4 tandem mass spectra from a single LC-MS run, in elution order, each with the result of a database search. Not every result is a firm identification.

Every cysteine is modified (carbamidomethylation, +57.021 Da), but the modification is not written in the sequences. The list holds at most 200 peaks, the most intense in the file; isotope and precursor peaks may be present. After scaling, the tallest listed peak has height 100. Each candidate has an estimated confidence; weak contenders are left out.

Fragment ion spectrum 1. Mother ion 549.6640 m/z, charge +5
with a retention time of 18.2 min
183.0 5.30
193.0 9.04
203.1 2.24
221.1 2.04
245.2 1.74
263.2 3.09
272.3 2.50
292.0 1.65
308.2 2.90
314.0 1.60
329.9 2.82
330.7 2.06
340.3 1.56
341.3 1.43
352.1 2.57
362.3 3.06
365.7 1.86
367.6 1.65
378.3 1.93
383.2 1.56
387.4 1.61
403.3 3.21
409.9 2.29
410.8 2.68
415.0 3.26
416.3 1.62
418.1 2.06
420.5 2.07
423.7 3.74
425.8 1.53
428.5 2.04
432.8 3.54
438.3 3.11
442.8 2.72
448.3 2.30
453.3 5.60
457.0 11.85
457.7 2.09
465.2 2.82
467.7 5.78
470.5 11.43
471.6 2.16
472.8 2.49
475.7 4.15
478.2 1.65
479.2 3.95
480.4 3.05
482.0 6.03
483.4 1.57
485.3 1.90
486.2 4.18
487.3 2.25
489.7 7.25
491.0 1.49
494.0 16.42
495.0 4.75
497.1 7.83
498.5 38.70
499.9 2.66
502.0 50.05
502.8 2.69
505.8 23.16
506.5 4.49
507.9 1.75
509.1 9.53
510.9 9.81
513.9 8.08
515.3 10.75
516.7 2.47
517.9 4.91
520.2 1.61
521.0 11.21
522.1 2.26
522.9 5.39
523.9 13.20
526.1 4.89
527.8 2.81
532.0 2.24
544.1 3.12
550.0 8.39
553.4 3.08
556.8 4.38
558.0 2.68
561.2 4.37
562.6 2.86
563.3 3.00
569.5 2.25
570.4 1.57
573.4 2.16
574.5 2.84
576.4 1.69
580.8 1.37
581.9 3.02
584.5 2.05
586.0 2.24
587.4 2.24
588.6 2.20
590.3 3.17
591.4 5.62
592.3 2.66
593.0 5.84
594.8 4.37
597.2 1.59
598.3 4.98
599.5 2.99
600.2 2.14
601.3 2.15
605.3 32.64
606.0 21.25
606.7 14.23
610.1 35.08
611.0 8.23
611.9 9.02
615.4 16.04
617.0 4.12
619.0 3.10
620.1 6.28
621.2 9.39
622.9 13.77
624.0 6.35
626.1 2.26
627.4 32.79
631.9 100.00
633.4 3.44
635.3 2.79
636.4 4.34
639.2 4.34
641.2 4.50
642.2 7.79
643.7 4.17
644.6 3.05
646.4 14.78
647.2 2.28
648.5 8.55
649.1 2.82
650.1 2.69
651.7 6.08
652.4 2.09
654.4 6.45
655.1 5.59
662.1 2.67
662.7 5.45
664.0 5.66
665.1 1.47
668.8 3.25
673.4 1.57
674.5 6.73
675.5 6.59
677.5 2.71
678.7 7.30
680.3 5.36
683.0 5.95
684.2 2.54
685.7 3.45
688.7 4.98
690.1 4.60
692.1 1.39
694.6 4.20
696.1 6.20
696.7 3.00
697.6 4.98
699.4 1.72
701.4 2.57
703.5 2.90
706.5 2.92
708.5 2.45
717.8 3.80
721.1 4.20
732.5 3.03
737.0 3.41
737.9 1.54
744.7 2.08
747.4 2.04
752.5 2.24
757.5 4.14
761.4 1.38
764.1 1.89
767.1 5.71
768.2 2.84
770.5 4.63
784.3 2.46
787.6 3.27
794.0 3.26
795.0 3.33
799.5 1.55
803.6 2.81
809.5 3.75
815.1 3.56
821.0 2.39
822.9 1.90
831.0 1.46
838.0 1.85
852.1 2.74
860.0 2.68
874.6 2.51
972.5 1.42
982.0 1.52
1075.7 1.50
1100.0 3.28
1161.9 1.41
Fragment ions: none
Proposed sequence: unassigned

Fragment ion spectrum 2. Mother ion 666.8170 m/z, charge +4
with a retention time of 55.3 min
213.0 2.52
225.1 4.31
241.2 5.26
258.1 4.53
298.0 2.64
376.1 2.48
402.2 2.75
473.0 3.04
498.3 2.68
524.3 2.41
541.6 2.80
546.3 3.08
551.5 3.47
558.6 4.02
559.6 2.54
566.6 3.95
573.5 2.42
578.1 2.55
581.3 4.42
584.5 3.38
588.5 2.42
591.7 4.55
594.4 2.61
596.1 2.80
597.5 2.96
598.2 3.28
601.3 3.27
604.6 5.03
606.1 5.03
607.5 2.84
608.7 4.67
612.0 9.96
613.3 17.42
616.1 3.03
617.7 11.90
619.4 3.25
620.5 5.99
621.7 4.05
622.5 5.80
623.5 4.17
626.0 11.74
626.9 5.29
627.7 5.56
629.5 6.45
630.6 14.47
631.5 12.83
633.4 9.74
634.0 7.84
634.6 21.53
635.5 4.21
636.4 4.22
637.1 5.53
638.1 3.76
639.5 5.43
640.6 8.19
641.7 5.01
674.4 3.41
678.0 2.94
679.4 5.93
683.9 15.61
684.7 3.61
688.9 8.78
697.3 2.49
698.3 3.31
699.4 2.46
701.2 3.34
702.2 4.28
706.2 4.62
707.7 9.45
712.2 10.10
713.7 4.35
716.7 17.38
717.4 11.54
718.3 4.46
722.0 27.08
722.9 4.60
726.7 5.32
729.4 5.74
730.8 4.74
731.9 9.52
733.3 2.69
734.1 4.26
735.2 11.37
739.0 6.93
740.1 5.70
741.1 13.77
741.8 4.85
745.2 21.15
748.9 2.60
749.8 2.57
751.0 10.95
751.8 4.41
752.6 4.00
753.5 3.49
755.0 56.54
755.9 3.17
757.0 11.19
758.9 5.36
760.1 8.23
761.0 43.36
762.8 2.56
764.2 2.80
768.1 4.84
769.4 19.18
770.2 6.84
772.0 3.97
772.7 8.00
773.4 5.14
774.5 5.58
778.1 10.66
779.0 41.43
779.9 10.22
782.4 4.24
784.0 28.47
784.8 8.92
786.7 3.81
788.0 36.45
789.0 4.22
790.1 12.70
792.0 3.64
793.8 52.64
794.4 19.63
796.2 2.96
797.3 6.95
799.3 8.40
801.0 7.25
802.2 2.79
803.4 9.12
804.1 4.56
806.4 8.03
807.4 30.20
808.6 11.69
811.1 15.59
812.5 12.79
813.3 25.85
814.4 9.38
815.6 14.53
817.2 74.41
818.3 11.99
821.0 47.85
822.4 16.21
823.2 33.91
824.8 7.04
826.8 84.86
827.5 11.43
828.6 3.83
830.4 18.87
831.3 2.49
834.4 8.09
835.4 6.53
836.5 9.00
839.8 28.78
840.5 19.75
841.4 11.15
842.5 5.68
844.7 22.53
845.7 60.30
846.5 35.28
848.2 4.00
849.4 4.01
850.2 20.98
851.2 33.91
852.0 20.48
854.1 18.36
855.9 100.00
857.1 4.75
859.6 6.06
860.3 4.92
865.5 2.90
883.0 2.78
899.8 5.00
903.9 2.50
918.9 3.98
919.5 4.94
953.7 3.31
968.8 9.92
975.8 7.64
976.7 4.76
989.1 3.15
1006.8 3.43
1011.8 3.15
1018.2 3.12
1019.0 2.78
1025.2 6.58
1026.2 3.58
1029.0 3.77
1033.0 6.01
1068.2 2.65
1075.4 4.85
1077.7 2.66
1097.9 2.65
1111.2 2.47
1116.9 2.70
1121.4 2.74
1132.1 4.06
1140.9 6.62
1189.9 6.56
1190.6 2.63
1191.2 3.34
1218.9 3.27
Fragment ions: none
Proposed sequence: no confident match

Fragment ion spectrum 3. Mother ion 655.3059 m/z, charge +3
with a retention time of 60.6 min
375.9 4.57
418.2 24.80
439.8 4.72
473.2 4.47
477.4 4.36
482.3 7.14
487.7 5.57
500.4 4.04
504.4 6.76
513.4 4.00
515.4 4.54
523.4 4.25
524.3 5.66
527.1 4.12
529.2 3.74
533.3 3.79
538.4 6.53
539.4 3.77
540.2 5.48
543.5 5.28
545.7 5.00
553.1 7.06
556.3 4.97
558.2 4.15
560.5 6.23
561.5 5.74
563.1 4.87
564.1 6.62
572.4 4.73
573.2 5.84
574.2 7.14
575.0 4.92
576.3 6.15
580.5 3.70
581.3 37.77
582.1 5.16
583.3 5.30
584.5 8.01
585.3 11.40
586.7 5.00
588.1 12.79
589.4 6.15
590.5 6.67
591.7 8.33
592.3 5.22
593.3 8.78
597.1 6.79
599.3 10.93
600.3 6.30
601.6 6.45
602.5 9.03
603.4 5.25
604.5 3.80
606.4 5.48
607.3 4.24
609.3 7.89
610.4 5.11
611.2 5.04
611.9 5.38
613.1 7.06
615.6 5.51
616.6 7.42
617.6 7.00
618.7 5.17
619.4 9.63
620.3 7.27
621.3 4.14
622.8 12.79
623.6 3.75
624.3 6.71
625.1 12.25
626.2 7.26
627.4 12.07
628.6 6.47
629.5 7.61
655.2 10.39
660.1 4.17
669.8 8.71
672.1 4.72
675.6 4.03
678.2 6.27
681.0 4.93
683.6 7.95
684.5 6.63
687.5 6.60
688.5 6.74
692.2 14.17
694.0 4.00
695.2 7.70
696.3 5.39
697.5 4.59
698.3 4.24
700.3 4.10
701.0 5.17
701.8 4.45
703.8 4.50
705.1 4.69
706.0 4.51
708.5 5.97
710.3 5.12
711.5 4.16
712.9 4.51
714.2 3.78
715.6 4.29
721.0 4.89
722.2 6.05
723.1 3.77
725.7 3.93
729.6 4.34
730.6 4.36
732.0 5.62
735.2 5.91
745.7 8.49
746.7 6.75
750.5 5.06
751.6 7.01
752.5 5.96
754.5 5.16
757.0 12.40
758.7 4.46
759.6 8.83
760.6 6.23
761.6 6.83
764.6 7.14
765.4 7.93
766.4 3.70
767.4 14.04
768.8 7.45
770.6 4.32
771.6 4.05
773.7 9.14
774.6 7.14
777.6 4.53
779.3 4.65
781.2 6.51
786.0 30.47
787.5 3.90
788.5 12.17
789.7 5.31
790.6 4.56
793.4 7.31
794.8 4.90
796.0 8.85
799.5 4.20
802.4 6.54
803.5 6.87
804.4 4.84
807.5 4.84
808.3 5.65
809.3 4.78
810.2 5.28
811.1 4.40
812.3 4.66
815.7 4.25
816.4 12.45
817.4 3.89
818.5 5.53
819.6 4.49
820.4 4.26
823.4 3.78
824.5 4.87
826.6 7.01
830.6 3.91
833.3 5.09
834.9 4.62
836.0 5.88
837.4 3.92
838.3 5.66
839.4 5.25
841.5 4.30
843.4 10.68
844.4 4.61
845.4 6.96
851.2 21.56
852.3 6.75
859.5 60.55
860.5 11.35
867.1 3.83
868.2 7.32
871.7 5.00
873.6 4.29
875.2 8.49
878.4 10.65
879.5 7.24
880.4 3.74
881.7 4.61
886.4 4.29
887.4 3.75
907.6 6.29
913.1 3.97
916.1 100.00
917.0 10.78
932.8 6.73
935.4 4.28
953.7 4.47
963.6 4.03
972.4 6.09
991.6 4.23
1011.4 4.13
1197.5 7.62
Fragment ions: 418.2 y(4), 581.3 y(5), 582.1 y(5) 13C, 599.3 y(9)^2 or b(9)^2, 692.2 b(10)^2, 767.4 y(6) or b(6), 773.7 b(11)^2, 851.2 y(13)^2, 878.4 b(7)-H2O, 879.5 b(7)-H2O 13C, 1011.4 b(8)
Proposed sequence: VYFKDNEDWWYGSVR [0.85]
Matched intensity: 11%; Backbone bonds with an ion: 4 of 14

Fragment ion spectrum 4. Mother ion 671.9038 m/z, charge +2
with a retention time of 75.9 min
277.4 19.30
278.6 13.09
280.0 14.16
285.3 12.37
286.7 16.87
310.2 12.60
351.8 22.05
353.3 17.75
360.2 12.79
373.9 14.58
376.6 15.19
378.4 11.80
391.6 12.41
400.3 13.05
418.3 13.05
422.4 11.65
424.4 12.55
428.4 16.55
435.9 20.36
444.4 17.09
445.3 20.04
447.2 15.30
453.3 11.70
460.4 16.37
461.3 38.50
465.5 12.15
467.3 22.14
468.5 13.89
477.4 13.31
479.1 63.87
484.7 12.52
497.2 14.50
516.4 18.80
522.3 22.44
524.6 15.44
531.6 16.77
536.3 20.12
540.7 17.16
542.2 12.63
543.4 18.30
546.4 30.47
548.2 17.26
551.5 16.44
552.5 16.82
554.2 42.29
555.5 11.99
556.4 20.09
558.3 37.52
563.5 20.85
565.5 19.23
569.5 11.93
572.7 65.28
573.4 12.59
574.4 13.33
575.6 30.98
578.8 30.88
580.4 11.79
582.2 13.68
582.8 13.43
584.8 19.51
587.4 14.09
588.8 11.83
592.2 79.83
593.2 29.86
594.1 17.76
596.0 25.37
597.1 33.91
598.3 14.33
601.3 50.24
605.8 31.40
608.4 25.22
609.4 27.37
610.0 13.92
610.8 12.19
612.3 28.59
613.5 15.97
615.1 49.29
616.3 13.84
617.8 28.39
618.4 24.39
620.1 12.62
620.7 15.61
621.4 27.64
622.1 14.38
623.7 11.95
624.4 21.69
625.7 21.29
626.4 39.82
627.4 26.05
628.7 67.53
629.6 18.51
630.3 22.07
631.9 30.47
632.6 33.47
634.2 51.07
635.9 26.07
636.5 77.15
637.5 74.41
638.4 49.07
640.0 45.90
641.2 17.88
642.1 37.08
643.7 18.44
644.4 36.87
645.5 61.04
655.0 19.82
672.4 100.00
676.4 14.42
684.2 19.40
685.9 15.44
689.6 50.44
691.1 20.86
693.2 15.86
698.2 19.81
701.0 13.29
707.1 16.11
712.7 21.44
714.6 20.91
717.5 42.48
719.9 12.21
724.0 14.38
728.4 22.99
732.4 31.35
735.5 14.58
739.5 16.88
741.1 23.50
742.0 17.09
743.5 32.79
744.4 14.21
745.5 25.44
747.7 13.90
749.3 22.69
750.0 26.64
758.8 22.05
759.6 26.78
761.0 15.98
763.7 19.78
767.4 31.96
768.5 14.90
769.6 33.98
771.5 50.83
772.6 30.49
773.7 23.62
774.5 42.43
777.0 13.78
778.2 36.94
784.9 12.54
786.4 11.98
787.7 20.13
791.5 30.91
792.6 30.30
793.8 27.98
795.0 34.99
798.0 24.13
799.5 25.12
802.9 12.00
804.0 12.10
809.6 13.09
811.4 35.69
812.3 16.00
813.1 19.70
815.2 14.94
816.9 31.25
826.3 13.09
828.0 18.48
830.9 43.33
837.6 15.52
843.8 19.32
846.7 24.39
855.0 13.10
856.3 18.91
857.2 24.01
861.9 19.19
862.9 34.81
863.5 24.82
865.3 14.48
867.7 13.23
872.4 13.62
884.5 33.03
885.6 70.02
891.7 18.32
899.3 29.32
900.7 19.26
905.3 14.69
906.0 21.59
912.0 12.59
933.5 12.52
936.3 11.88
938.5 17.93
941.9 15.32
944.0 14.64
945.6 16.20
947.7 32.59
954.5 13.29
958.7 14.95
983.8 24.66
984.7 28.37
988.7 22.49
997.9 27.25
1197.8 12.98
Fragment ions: none
Proposed sequence: none found

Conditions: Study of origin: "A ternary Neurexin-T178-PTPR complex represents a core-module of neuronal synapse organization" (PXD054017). The study's record names Mus musculus and Rattus norvegicus. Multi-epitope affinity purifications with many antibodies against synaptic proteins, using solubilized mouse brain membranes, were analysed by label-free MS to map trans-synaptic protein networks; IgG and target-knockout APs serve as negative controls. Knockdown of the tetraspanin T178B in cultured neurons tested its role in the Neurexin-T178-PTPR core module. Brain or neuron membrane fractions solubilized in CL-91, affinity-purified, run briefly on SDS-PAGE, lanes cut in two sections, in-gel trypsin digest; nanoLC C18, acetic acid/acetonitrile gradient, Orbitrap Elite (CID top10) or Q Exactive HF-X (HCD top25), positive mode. Conditions of this sample: material: brain membrane fraction; treatment: affinity purification with anti-NRX3; method: Orbitrap Elite, CID top10. Protease for the digest: trypsin. Fragments were measured at unit resolution, so match them within 0.5 m/z.